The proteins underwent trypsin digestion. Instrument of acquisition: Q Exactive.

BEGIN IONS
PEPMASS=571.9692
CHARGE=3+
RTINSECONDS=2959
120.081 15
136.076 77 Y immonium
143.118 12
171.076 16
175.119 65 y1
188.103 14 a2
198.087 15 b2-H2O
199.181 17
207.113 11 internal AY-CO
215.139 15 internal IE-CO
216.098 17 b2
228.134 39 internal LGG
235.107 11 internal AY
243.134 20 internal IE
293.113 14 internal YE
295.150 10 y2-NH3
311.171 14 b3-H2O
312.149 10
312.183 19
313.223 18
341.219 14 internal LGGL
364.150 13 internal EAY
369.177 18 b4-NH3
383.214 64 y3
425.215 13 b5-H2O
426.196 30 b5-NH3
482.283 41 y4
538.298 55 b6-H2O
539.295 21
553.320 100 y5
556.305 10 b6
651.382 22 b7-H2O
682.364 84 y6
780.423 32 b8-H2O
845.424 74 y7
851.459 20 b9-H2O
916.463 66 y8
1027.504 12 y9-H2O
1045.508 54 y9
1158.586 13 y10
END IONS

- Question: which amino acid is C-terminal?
  Arginine, i.e. R.

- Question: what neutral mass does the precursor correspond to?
  The calculation (m/z − 1.00728) × 3 returns 1712.886 Da.

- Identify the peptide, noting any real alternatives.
  QSLGGLIEAYEAVAHR (confidence 0.99)

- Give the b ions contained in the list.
  b2 and b6.

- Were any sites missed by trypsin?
  No.

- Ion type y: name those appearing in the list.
  y1, y3, y4, y5, y6, y7, y8, y9 and y10.